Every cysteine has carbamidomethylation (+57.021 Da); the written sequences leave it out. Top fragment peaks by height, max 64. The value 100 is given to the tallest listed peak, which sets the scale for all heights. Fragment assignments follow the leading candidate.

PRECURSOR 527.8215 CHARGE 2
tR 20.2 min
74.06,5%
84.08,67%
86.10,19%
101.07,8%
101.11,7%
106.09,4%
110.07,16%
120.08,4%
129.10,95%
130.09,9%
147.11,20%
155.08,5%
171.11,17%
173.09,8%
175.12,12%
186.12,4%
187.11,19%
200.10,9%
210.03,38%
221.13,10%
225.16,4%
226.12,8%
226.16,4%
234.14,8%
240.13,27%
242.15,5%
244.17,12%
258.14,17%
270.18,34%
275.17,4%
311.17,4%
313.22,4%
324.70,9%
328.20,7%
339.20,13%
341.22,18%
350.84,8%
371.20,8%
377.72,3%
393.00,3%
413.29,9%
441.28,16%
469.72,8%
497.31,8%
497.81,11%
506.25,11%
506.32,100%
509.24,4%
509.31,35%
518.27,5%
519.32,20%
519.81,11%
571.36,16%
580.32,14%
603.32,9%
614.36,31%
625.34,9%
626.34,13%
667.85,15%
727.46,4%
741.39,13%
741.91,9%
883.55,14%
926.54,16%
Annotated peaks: 147.11 y1, 275.17 y3, 614.36 y6, 926.54 y10, 186.12 b2, 328.20 b4, 441.28 b5, 129.10 y1-H2O, 130.09 y1-NH3, 258.14 y3-NH3, 240.13 b3-NH3, 311.17 b4-NH3, 101.11 a1, 413.29 a5, 84.08 imm. K-NH3, 86.10 imm. L/I
Potential peptides:
#1 KGAAIPAK(+43.01)GAK | 0.90
Elemental formula: C46H83N15O13
Bonds covered: 6 of 10
Observed mass: 1053.628 Da
Order not shown by the fragments: P6-K8, G9-A10

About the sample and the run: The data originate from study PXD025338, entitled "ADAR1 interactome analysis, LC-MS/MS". Material from Homo sapiens was analysed. The sample: strain: HEK-293T; material: cells. Digestion was done with trypsin. Tandem mass spectra were obtained on Q Exactive by means of HCD fragmentation.